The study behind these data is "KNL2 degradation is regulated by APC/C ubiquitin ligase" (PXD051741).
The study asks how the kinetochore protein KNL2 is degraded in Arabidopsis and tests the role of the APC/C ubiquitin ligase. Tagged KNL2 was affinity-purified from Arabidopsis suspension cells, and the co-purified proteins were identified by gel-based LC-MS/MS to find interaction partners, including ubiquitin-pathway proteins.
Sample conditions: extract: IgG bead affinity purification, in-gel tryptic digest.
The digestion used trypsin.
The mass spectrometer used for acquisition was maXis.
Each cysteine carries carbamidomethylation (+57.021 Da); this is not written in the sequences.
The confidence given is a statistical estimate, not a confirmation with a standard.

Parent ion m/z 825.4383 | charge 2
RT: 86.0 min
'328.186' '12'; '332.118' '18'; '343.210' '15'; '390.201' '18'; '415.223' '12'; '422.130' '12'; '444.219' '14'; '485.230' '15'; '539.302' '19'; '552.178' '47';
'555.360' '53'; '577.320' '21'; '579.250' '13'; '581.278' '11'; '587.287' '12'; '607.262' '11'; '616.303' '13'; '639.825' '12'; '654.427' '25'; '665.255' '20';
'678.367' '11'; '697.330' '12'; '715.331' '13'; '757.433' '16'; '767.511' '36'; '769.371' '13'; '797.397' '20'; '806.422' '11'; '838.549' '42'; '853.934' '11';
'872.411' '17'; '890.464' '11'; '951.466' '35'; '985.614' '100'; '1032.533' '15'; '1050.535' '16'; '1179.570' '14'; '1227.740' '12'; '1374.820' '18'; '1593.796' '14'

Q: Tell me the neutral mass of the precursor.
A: Take the m/z, subtract 1.00728, multiply what remains by 2, and you get 1648.862 Da.

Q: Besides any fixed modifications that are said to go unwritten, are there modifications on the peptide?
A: No, none.

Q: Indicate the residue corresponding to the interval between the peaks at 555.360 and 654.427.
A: Here the gap is 99.067, a match for valine (V) with its residue mass of 99.068.

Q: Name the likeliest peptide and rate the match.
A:
1. DCFEIFALVPGLLR - 99%

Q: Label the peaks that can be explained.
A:
m/z 555.360: y5+
m/z 654.427: y6+ +V
m/z 767.511: y7+ +L
m/z 838.549: y8+ +A
m/z 985.614: y9+ +F
m/z 1227.740: y11+ +EI
m/z 1374.820: y12+ +F
m/z 552.178: b4+
m/z 665.255: b5+ +I
m/z 390.201: int FEI